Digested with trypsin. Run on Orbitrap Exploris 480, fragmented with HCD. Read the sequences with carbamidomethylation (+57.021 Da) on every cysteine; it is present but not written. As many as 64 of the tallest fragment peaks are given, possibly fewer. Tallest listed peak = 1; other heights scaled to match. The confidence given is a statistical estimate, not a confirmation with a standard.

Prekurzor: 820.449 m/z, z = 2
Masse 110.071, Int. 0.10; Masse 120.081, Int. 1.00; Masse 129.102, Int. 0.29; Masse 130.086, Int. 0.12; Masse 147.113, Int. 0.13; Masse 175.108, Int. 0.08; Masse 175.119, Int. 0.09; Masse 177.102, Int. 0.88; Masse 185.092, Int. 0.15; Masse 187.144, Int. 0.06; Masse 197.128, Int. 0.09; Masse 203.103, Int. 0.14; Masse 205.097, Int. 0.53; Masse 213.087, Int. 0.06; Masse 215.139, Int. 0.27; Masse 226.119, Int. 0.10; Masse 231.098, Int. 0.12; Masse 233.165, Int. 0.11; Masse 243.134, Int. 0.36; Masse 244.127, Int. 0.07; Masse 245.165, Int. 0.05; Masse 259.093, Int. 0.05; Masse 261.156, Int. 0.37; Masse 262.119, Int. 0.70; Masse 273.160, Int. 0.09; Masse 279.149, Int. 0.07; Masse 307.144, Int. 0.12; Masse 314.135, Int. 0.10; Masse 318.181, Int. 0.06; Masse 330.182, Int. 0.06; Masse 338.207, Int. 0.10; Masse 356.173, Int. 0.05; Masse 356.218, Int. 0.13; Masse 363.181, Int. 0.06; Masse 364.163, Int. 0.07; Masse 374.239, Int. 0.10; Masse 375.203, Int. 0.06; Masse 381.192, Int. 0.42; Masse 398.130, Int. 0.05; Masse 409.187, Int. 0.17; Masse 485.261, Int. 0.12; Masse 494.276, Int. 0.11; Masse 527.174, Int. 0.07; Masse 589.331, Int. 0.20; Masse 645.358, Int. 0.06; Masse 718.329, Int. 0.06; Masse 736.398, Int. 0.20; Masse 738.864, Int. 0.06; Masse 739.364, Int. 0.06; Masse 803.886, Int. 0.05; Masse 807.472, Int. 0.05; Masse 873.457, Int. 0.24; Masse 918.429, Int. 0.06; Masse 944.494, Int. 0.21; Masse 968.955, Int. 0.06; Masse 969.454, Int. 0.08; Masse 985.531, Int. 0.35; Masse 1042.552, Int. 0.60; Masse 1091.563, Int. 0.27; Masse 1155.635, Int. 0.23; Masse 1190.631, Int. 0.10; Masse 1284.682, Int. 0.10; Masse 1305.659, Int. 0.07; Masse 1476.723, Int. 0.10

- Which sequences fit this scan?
  EILELGPGSVIELDR
Probability: 98%
Alternative assignments: -

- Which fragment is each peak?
  * 175.119 = y1
* 215.139 = a2
* 226.119 = int GSV-H2O
* 243.134 = b2
* 244.127 = int GSV
* 338.207 = b3-H2O
* 356.218 = b3
* 485.261 = b4
* 645.358 = y5
* 985.531 = y9
* 1042.552 = y10
* 1155.635 = y11
* 1284.682 = y12
Further peaks fit a co-eluting peptide: GFGFITTEEGNDVFAHFSQINK, 3+, precursor 820.06. Ions: y1 147.113, b2 205.097, y2 261.156, b3 262.119, y3 374.239, b4 409.187, y5 589.331, y6 736.398, y7 873.457, y8 944.494, y9 1091.563, y10 1190.631, y11 1305.659, y13 1476.723